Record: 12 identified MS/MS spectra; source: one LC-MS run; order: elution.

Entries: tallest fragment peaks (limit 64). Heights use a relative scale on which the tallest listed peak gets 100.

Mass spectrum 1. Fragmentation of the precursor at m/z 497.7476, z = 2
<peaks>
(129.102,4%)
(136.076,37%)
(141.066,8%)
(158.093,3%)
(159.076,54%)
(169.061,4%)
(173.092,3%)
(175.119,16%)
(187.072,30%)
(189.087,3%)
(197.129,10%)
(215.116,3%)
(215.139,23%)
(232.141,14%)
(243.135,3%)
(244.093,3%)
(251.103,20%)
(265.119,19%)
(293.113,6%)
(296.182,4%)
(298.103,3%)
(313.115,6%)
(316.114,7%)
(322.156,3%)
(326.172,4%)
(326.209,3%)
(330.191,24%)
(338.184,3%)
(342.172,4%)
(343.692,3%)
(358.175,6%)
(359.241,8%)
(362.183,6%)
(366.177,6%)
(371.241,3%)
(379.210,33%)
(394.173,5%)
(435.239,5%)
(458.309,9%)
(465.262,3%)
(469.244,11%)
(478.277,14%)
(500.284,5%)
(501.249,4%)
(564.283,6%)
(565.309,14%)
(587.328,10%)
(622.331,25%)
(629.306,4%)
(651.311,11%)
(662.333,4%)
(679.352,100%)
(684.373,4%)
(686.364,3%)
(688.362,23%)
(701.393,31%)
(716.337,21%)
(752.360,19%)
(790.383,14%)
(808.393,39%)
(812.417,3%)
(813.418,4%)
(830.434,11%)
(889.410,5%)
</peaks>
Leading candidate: EITSELM[+15.9949]R (very likely)
Interpreted peaks: 158.093 y1-NH3+ | 175.119 y1+ | 215.139 a2+ | 243.135 b2+ | 322.156 y2+ | 326.172 b3-H2O+ | 371.241 y3-CH4SO+ | 435.239 y3+ | 500.284 y4-CH4SO+ | 564.283 y4+ | 651.311 y5+ | 688.362 y6-CH4SO+ | 752.360 y6+
Further peaks fit a co-eluting peptide: DAEGGSVFGR, charge 2, m/z 497.73; its peaks: 187.072 b2+ | 232.141 y2+ | 316.114 b3+ | 379.210 y3+ | 478.277 y4+ | 565.309 y5+ | 622.331 y6+ | 679.352 y7+ | 808.393 y8+

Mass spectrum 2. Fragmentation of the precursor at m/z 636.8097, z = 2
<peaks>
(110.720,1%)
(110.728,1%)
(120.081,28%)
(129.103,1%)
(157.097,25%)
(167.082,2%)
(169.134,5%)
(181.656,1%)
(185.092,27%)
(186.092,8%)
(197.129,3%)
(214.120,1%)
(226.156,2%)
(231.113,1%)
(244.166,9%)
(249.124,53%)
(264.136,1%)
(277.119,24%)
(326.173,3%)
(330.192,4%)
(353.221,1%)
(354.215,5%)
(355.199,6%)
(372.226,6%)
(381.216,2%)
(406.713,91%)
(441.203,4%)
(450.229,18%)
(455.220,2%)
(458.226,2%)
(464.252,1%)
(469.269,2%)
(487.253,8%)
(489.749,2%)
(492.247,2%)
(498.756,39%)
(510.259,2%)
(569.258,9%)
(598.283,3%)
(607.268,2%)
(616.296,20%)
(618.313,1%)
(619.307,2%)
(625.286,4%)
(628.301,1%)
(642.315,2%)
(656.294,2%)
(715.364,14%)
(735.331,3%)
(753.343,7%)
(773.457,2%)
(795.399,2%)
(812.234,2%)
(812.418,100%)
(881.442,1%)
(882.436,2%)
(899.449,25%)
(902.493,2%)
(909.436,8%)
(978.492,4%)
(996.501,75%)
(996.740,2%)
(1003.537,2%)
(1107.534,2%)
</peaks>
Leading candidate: FEPSPVEDQPK (near certain)
Interpreted peaks: 120.081 immonium F | 129.103 y1-H2O+ | 157.097 int(PS-CO) | 167.082 int(PS-H2O) | 169.134 int(PV-CO) | 185.092 int(PS) | 197.129 int(PV) | 226.156 y2-H2O+ | 244.166 y2+ | 249.124 a2+ | 277.119 b2+ | 326.173 int(PVE) | 354.215 y3-H2O+ | 355.199 y3-NH3+ | 372.226 y3+ | 381.216 int(PSPV) | 406.713 y7++ | 441.203 int(PVED) | 450.229 y8++ | 487.253 y4+ | 489.749 y9-H2O++ | 498.756 y9++ | 510.259 int(PSPVE) | 569.258 int(PVEDQ) | 598.283 y5-H2O+ | 616.296 y5+ | 625.286 int(PSPVED) | 628.301 precursor-NH3++ | 715.364 y6+ | 795.399 y7-NH3+ | 812.418 y7+ | 881.442 y8-H2O+ | 899.449 y8+ | 978.492 y9-H2O+ | 996.501 y9+ | 1107.534 y10-H2O+

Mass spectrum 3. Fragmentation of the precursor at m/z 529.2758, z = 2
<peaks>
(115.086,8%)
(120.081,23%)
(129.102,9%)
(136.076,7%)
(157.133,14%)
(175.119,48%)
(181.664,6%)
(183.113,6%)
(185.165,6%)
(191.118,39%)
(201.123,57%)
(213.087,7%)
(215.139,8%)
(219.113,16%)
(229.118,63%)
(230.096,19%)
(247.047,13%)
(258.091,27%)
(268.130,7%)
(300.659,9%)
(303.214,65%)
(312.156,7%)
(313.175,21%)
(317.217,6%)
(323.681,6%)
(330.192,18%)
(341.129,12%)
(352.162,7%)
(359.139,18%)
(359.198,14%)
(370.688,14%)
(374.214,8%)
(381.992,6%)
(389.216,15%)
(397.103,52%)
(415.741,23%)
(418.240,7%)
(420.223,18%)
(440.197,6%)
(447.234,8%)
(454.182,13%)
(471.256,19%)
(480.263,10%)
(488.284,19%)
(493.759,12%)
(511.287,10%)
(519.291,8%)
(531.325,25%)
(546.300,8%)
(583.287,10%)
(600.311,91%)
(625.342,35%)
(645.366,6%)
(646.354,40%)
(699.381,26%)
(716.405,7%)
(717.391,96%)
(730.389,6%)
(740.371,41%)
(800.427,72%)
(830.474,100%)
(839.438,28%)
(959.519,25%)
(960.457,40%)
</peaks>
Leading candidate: AFVDHVVDR (near certain)
Interpreted peaks: 120.081 immonium F | 175.119 y1+ | 191.118 a2+ | 219.113 b2+ | 313.175 y5++ | 352.162 int(VDH) | 370.688 y6++ | 389.216 y3+ | 420.223 y7++ | 471.256 y4-NH3+ | 488.284 y4+ | 493.759 y8++ | 625.342 y5+ | 740.371 y6+ | 839.438 y7+
Further peaks fit a co-eluting peptide: VEIADIDKR, charge 2, m/z 529.80; its peaks: 229.118 b2+ | 303.214 y2+ | 418.240 y3+ | 531.325 y4+ | 646.354 y5+ | 717.391 y6+ | 830.474 y7+ | 959.519 y8+

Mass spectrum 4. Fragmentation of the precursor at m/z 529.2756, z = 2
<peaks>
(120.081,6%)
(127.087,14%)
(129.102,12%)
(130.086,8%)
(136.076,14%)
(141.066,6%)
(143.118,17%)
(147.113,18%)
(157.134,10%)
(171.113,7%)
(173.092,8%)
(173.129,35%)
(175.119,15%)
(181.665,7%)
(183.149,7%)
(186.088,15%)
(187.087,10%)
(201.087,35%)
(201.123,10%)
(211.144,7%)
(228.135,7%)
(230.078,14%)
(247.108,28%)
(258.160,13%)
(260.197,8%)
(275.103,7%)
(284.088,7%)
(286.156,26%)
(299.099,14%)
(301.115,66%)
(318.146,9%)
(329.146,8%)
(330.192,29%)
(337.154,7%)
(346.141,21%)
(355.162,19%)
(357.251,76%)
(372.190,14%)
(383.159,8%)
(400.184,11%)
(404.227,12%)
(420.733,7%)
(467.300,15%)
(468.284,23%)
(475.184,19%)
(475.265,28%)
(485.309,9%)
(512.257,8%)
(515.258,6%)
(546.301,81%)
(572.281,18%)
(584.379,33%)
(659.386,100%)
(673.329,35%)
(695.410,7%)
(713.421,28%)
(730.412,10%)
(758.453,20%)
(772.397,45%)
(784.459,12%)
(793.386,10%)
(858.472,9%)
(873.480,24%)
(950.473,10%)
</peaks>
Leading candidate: VWVTGPGGER (very likely)
Interpreted peaks: 175.119 y1+ | 258.160 a2+ | 286.156 b2+ | 515.258 y5+ | 572.281 y6+ | 673.329 y7+ | 772.397 y8+
Further peaks fit a co-eluting peptide: ANDVIAAATGR, charge 2, m/z 529.78; its peaks: 186.088 b2+ | 301.115 b3+ | 400.184 b4+ | 404.227 y4+ | 475.265 y5+ | 546.301 y6+ | 659.386 y7+ | 758.453 y8+ | 873.480 y9+

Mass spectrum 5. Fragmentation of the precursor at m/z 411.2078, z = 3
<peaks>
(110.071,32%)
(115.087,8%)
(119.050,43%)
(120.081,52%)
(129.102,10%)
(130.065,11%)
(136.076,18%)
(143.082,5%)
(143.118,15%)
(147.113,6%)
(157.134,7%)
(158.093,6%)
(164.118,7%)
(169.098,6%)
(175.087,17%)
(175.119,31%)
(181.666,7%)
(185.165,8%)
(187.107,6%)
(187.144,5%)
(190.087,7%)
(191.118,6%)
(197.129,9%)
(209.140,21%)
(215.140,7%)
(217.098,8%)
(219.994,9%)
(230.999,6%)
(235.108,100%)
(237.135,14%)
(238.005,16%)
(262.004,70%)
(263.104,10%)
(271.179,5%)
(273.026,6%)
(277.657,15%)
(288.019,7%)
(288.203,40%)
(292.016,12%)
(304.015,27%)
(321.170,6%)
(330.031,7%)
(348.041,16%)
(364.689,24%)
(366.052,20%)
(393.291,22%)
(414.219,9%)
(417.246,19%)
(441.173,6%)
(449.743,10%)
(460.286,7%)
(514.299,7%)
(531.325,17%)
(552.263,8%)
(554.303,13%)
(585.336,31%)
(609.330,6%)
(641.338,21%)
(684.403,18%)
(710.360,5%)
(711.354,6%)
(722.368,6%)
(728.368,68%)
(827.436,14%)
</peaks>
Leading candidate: DFAAVSSHELR (near certain)
Interpreted peaks: 110.071 immonium H | 115.087 int(AA-CO) | 120.081 immonium F | 143.082 int(AA) | 158.093 y1-NH3+ | 169.098 int(VS-H2O) | 175.119 y1+ | 187.107 int(VS) | 235.108 a2+ | 263.104 b2+ | 271.179 y2-NH3+ | 277.657 y4++ | 288.203 y2+ | 321.170 y5++ | 364.689 y6++ | 414.219 y7++ | 417.246 y3+ | 441.173 int(SSHE) | 449.743 y8++ | 554.303 y4+ | 641.338 y5+ | 710.360 y6-H2O+ | 728.368 y6+ | 827.436 y7+

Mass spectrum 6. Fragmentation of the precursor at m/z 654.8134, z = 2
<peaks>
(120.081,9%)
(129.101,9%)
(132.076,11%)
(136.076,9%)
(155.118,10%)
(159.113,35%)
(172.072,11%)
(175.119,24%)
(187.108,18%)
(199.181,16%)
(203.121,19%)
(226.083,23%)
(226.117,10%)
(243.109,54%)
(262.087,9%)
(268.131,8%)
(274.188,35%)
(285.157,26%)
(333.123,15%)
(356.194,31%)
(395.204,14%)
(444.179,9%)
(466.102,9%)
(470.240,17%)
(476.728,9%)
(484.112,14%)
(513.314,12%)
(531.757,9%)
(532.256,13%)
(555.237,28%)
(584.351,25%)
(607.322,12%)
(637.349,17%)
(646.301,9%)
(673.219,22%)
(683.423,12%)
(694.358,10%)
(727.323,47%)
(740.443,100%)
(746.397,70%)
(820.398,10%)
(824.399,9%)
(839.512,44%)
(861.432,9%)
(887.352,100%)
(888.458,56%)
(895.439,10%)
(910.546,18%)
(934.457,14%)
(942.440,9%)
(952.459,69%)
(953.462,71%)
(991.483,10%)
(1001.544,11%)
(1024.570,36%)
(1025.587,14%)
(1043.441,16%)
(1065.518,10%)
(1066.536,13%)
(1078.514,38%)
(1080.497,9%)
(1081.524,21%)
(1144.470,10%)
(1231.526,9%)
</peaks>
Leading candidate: VMSGGMPAAAFGGR (very likely)
Interpreted peaks: 120.081 immonium F | 175.119 y1+ | 203.121 a2+ | 646.301 precursor-NH3++ | 746.397 y8+ | 934.457 y10+ | 991.483 y11+ | 1078.514 y12+
Further peaks fit a co-eluting peptide: NGLNAVGVAPIAGR, charge 2, m/z 654.87; its peaks: 172.072 b2+ | 285.157 b3+ | 470.240 b5+ | 513.314 y5+ | 584.351 y6+ | 683.423 y7+ | 740.443 y8+ | 839.512 y9+ | 910.546 y10+

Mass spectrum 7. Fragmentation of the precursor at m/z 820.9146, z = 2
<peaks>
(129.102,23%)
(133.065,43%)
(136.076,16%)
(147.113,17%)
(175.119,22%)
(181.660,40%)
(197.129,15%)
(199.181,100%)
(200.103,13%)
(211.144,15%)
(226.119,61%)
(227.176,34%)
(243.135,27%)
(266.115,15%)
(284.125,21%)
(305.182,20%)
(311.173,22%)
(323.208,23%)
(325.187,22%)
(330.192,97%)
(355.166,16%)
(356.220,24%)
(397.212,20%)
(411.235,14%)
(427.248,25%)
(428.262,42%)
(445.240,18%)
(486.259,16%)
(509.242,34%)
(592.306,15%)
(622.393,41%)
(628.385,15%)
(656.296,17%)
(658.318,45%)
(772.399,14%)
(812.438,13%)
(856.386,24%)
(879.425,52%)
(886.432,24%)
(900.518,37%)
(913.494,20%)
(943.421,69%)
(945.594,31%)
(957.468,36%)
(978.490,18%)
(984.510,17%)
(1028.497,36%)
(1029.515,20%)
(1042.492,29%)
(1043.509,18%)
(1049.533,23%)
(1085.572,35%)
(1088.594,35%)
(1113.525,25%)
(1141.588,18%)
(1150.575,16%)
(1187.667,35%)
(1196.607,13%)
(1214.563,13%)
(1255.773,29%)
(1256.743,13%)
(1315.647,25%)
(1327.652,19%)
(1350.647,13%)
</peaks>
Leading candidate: LIEATAVSAEFGM[+15.9949]TGK (near certain)
Interpreted peaks: 129.102 y1-H2O+ | 147.113 y1+ | 199.181 a2+ | 227.176 b2+ | 305.182 y3+ | 356.220 b3+ | 427.248 b4+ | 445.240 y5-CH4SO+ | 509.242 y5+ | 592.306 y6-CH4SO+ | 856.386 y8+ | 879.425 y9-CH4SO+ | 943.421 y9+ | 978.490 y10-CH4SO+ | 1042.492 y10+ | 1049.533 y11-CH4SO+ | 1113.525 y11+ | 1150.575 y12-CH4SO+ | 1214.563 y12+ | 1350.647 y14-CH4SO+
Further peaks fit a co-eluting peptide: GAALGELAADDEVPVGR, charge 2, m/z 820.42; its peaks: 175.119 y1+ | 200.103 b3+ | 428.262 y4+ | 886.432 y8+ | 957.468 y9+ | 1028.497 y10+ | 1141.588 y11+ | 1327.652 y13+

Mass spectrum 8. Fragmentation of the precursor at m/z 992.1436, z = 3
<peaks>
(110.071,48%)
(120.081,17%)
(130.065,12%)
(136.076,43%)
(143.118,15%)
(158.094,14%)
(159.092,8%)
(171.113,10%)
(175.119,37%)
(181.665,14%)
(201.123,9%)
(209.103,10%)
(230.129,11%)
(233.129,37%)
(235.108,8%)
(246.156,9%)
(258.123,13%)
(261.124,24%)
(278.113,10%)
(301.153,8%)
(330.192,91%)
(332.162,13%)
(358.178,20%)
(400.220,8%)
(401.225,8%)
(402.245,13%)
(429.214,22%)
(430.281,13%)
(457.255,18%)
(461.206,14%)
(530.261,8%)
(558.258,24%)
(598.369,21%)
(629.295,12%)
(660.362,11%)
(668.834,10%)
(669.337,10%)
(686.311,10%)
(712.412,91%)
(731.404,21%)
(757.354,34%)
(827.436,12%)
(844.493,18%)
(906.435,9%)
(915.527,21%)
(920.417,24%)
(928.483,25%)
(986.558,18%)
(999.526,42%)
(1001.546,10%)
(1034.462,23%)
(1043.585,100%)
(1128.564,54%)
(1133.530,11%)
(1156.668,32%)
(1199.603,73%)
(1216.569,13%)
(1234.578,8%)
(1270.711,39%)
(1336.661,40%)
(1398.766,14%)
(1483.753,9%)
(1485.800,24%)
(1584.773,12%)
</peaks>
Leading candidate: WAPPYAEAGAYNVTFHAEATDNPVGVAR (near certain)
Interpreted peaks: 110.071 immonium H | 120.081 immonium F | 136.076 immonium Y | 158.094 y1-NH3+ | 159.092 immonium W | 175.119 y1+ | 201.123 int(VT) | 209.103 int(HA) | 230.129 a2+ | 233.129 int(PY-CO) | 235.108 int(YA) | 246.156 y2+ | 258.123 b2+ | 261.124 int(PY) | 278.113 int(YN) | 332.162 int(PYA) | 358.178 int(PPY) | 402.245 y4+ | 429.214 int(APPY) | 461.206 int(PYAE) | 558.258 int(PPYAE) | 598.369 y6+ | 629.295 int(PPYAEA) | 668.834 y13++ | 669.337 y13++ M+1 | 712.412 y7+ | 827.436 y8+ | 906.435 y26+++ | 928.483 y9+ | 999.526 y10+ | 1128.564 y11+ | 1199.603 y12+ | 1336.661 y13+ | 1584.773 y15+
Further peaks fit a co-eluting peptide: AVVTGASQNIGAALATELAAR, charge 2, m/z 992.55; its peaks: 171.113 b2+ | 731.404 y7+ | 844.493 y8+ | 915.527 y9+ | 986.558 y10+ | 1043.585 y11+ | 1156.668 y12+ | 1270.711 y13+ | 1398.766 y14+ | 1485.800 y15+

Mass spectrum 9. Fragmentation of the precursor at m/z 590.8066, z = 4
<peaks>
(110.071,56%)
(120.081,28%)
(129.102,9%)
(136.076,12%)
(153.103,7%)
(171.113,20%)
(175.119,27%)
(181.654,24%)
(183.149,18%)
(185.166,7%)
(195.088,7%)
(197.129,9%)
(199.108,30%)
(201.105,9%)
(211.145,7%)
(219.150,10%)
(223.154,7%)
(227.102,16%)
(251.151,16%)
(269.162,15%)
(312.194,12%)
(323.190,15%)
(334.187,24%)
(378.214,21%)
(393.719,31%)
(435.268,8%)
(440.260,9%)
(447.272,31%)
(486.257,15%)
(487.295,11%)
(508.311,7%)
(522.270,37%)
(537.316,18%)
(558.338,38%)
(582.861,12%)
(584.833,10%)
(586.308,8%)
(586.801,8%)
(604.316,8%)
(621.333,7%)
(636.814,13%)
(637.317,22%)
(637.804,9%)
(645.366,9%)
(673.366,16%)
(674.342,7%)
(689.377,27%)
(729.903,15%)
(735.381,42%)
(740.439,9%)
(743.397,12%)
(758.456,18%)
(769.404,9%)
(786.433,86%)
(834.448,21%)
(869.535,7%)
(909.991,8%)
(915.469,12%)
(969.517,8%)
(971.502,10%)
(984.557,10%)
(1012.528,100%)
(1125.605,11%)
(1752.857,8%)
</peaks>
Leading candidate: QLVSHGHFNVNGVHVNVPSYR (very likely)
Interpreted peaks: 110.071 immonium H | 120.081 immonium F | 136.076 immonium Y | 175.119 y1+ | 486.257 y8++ | 522.270 y4+ | 586.308 precursor-H2O++++ | 604.316 b6-H2O+ | 621.333 y5+ | 636.814 b12-H2O++ | 637.317 b12-NH3++ | 735.381 y6+ | 834.448 y7+ | 971.502 y8+
Further peaks fit a co-eluting peptide: TPLPVHLPEPMAAQLR, charge 3, m/z 590.66; its peaks: 199.108 b2+ | 312.194 b3+ | 508.311 b5+ | 558.338 y5+ | 689.377 y6+ | 758.456 b7+ | 786.433 y7+ | 915.469 y8+ | 984.557 b9+ | 1012.528 y9+ | 1125.605 y10+

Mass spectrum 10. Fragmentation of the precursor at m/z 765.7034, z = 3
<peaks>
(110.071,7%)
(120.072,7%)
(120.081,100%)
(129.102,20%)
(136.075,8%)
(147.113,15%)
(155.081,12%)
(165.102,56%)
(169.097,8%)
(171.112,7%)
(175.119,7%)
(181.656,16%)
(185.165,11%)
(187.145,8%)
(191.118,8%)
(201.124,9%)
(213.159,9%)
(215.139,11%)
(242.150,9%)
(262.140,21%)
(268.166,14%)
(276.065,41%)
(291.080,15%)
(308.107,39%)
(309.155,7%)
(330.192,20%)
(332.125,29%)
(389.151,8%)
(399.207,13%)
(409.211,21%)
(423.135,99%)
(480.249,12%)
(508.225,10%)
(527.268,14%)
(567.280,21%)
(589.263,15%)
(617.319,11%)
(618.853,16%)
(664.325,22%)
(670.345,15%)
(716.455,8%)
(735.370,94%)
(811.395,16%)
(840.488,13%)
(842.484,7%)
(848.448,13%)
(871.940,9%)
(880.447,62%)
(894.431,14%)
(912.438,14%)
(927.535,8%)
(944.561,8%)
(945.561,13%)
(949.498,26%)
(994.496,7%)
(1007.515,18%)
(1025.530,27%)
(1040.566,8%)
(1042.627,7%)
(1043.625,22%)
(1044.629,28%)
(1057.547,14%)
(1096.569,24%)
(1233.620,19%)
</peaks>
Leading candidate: FC[+57.0215]DLPGIMQHFTIPASAFDK (near certain)
Interpreted peaks: 110.071 immonium H | 120.081 immonium F | 129.102 y1-H2O+ | 147.113 y1+ | 155.081 int(PG) | 169.097 int(PA) | 171.112 int(GI) | 187.145 int(TI-CO) | 215.139 int(TI) | 262.140 y2+ | 268.166 int(LPG) | 276.065 int(C[+57.0215]D) | 308.107 b2+ | 389.151 int(C[+57.0215]DL) | 399.207 int(PGIM) | 409.211 y3+ | 423.135 b3+ | 480.249 y4+ | 527.268 int(PGIMQ) | 567.280 y5+ | 589.263 int(PASAFD) | 617.319 y11++ | 664.325 int(PGIMQH) | 735.370 y7+ | 848.448 y8+ | 871.940 y16-NH3++ | 880.447 y16++ | 949.498 y9+ | 994.496 y18++ | 1096.569 y10+ | 1233.620 y11+

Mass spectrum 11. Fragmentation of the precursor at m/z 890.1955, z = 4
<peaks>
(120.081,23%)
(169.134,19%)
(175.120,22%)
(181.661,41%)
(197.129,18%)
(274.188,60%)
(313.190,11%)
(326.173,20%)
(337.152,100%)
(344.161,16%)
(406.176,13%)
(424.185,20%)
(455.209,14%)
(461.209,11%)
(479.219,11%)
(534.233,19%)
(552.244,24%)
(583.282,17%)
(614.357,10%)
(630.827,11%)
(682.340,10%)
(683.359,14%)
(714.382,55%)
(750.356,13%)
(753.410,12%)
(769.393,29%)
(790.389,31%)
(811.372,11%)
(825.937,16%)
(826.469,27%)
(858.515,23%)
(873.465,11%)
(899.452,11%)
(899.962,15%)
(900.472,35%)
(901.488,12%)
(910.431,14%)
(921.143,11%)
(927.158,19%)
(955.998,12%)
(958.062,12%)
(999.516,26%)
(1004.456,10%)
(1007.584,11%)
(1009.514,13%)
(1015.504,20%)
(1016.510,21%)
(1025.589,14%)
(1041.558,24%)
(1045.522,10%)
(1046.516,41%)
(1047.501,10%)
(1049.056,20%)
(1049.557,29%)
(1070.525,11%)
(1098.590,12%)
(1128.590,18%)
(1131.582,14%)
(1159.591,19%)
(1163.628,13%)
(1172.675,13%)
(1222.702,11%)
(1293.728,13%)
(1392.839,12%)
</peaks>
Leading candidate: [-17.0265]-QPQSQPMPVEEQVVSIFLGTGGHLDSVPVEDVR (near certain)
Interpreted peaks: 120.081 immonium F | 169.134 int(PV-CO) | 175.120 y1+ | 197.129 int(PV) | 274.188 y2+ | 326.173 int(PVE) | 337.152 b3+ | 406.176 b4-H2O+ | 424.185 b4+ | 534.233 b5-H2O+ | 552.244 b5+ | 682.340 int(PVEEQV) | 714.382 y6+ | 769.393 y15++ | 825.937 y16++ | 899.452 y17++ | 899.962 y17++ M+1 | 900.472 y8+ | 955.998 y18++ | 999.516 y19++ | 1015.504 y9+ | 1016.510 y9+ M+1 | 1045.522 y29+++ | 1049.056 y20++ | 1049.557 y20++ M+1 | 1098.590 y21++ | 1128.590 y10+

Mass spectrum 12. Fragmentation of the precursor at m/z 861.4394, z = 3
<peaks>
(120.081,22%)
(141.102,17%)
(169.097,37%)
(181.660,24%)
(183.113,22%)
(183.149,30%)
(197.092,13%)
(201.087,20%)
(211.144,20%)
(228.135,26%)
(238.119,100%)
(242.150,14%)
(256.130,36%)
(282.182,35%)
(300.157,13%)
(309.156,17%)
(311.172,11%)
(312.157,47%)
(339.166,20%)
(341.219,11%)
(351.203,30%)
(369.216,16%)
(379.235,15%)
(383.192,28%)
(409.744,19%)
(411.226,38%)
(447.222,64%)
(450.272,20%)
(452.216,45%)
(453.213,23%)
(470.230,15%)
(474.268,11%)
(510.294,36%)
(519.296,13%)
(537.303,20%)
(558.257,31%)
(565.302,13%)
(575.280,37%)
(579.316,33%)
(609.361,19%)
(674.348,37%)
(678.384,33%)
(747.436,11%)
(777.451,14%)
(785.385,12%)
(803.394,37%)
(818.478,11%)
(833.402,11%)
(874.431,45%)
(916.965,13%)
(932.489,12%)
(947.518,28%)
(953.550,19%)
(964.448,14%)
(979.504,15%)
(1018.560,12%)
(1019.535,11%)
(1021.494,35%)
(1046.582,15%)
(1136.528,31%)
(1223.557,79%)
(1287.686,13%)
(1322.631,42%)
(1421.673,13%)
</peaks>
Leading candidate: [+42.0106]-TAPASLPAPLAEVVSDFAEVQGQDK (near certain)
Interpreted peaks: 120.081 immonium F | 197.092 b2-H2O+ | 238.119 int(PAS-H2O) | 256.130 int(PAS) | 282.182 int(LPA) | 300.157 int(AEV) | 312.157 b3+ | 369.216 int(PASL) | 379.235 int(LPAP) | 383.192 b4+ | 411.226 int(PLAE) | 447.222 y4+ | 450.272 int(PAPLA) | 452.216 b5-H2O+ | 470.230 b5+ | 510.294 int(PLAEV) | 537.303 int(PASLPA) | 558.257 y5-NH3+ | 565.302 b6-H2O+ | 575.280 y5+ | 579.316 int(PAPLAE) | 609.361 int(PLAEVV) | 674.348 y6+ | 785.385 y7-H2O+ | 803.394 y7+ | 874.431 y8+ | 1021.494 y9+ | 1136.528 y10+ | 1223.557 y11+ | 1322.631 y12+

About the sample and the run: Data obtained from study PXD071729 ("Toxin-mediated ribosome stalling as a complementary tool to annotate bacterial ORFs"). Sample source (organism): Mycobacterium tuberculosis H37Rv. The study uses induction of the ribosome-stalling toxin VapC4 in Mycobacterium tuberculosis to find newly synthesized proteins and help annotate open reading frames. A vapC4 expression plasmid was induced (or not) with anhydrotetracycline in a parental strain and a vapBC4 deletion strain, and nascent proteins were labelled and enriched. The protein sample was treated with trypsin for digestion. Measurements were performed with Orbitrap Eclipse as the instrument.